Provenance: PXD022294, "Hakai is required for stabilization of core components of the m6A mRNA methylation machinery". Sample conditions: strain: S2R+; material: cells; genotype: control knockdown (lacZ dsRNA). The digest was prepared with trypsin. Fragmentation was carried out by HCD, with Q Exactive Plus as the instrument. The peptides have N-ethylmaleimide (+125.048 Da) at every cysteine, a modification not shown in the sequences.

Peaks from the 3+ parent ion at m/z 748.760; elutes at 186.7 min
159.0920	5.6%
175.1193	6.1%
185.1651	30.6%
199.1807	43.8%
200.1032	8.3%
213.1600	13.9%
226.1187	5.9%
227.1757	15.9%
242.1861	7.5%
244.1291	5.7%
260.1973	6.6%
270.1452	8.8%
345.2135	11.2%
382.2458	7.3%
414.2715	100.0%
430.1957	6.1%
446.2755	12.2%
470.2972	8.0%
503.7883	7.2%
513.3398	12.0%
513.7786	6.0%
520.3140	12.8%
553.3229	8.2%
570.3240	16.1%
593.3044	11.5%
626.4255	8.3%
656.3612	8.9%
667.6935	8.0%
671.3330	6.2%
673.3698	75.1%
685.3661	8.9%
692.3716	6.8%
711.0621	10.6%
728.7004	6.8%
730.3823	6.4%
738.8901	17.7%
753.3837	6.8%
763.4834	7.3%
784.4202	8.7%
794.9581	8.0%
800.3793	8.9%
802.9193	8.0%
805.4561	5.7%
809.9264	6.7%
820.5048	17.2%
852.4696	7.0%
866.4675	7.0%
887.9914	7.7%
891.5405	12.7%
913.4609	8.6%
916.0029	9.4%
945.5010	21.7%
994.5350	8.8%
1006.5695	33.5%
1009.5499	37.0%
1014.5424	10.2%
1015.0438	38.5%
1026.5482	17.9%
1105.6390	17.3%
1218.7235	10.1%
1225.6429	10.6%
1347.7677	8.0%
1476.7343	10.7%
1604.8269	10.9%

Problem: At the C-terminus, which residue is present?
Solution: Lysine [K].

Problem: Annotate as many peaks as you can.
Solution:
ion	m/z
y2	260.1973
y4	414.2715
y5	513.3398
y6	626.4255
y7	763.4834
y7++	382.2458
y8	820.5048
y9	891.5405
y9++	446.2755
y10	1006.5695
y10++	503.7883
y11	1105.6390
y11++	553.3229
y12	1218.7235
y13	1347.7677
y16++	794.9581
y17++	852.4696
y18++	887.9914
y19++	945.5010
y20++	1009.5499
y20+++	673.3698
y21+++	711.0621
b2	227.1757
b4	470.2972
b6	656.3612
b8	784.4202
b10	1026.5482
b10++	513.7786
b11++	570.3240
b16++	809.9264
b17++	866.4675
b18++	916.0029
y2-H2O	242.1861
a2	199.1807
internal LV-CO	185.1651
internal LV	213.1600
internal KD	244.1291
internal KDAD	430.1957

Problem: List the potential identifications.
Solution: IIKDADGALELVDAGHLVPGLK - very high, 99%